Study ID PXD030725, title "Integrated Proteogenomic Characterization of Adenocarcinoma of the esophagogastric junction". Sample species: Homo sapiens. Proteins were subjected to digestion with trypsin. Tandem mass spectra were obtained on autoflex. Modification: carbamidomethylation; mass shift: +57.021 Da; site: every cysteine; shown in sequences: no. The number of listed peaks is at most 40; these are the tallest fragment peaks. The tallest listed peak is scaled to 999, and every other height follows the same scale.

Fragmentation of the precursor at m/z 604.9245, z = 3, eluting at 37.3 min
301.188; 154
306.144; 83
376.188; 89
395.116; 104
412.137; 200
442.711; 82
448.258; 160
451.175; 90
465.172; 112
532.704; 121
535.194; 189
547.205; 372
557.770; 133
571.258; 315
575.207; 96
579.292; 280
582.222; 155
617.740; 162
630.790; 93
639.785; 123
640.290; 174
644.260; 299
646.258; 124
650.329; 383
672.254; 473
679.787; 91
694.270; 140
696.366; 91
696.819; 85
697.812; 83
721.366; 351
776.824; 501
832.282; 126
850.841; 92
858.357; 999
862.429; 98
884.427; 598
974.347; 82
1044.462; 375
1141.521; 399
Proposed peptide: PYCNHPCYAAMFGPK 0.99
PTMs: only the fixed ones
Monoisotopic mass: 1811.7582 Da
Explained intensity: 77%
Protein: Cysteine-rich protein 1 (CRIP1, P50238)
Position in protein: 50-64
Neutral mass: 1811.752 Da
Labelled peaks:
858.357: y14^2+
884.427: y8
776.824: y13^2+
672.254: b5
1141.521: y10
650.329: y6
1044.462: y9
721.366: y7
571.258: y10^2+
644.260: a5
579.292: y5
412.137: internal CNH
535.194: b4
640.290: y11^2+ isotope
617.740: b10^2+
448.258: y4
582.222: b9^2+
301.188: y3
694.270: internal PCYAAM
639.785: y11^2+
465.172: b7^2+
696.819: y12^2+
306.144: internal YAA